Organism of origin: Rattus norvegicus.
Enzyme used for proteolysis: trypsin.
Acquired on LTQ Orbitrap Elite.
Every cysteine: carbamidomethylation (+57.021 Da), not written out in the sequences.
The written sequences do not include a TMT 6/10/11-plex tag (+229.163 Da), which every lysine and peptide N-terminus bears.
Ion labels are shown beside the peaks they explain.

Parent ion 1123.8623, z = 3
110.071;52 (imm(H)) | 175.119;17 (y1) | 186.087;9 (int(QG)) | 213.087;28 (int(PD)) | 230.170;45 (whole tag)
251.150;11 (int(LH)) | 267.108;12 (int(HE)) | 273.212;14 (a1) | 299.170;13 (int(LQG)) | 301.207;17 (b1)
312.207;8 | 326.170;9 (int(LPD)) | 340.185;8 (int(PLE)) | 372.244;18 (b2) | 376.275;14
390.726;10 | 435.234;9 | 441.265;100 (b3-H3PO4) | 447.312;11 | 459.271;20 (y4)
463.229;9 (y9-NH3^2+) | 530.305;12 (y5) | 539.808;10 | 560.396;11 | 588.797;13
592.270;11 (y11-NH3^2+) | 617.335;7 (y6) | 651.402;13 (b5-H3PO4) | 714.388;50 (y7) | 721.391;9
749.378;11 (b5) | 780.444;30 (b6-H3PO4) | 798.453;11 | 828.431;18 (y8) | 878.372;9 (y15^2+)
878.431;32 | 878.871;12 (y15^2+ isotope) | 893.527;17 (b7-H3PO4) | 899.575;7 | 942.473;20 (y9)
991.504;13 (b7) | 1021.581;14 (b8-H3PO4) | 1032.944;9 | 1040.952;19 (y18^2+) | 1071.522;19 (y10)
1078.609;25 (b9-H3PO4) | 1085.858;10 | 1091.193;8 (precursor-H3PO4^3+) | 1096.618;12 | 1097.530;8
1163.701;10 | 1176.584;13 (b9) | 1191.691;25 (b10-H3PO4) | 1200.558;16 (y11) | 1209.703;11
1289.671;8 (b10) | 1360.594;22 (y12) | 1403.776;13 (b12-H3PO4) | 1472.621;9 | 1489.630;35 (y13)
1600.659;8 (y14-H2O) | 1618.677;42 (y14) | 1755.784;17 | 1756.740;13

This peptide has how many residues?
28 residues.

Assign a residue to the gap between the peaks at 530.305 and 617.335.
Measured gap 87.030 versus residue mass 87.032: a match to serine (S).

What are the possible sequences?
AAS(+79.97)PLELQGLPDLHEECEENNPSAGNLR
ID confidence: confident